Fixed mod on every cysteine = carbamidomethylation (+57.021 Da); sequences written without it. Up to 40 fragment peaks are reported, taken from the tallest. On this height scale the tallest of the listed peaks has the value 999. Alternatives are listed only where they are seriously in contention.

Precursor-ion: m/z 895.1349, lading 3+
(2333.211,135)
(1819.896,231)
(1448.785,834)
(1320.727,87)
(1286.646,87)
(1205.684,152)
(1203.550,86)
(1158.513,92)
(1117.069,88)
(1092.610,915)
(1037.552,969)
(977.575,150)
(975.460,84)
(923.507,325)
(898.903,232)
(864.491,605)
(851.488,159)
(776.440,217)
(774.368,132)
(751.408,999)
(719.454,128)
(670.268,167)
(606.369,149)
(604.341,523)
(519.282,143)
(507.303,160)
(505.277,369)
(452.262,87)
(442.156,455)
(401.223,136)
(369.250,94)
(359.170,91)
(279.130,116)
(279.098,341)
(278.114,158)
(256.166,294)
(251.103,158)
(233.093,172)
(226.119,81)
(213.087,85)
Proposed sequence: RPPTPQVFNPDNDIDLLFVSTAAR
Estimated confidence: near certain
Alternatives: none in contention
Formula: C120H187N33O37
Intensity explained: 63%
Cleavages seen: 12 of 23
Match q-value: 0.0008
Species: Nematostella vectensis
Neutral mass: 2682.383 Da
Residues the ladder does not order: R1-T4, P5-V7, P10-N12, S20-R24
Peak assignments:
(2333.211,135) [?]
(1819.896,231) [b16]
(1448.785,834) [?]
(1320.727,87) [y12]
(1286.646,87) [?]
(1205.684,152) [y11]
(1203.550,86) [?]
(1158.513,92) [?]
(1117.069,88) [?]
(1092.610,915) [y10]
(1037.552,969) [b9]
(977.575,150) [y9]
(975.460,84) [?]
(923.507,325) [b8]
(898.903,232) [?]
(864.491,605) [y8]
(851.488,159) [?]
(776.440,217) [b7]
(774.368,132) [?]
(751.408,999) [y7]
(719.454,128) [?]
(670.268,167) [int PDNDID]
(606.369,149) [?]
(604.341,523) [y6]
(519.282,143) [b9²⁺]
(507.303,160) [?]
(505.277,369) [y5]
(452.262,87) [b4]
(442.156,455) [int PDND]
(401.223,136) [?]
(369.250,94) [?]
(359.170,91) [int FNP]
(279.130,116) [?]
(279.098,341) [?]
(278.114,158) [?]
(256.166,294) [?]
(251.103,158) [?]
(233.093,172) [?]
(226.119,81) [int PQ]
(213.087,85) [int PD]

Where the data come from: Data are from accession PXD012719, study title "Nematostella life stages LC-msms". The material is from Nematostella vectensis. The digestion used trypsin. The instrument was Q Exactive. Charge deconvolution was applied to those fragments whose charge was readable.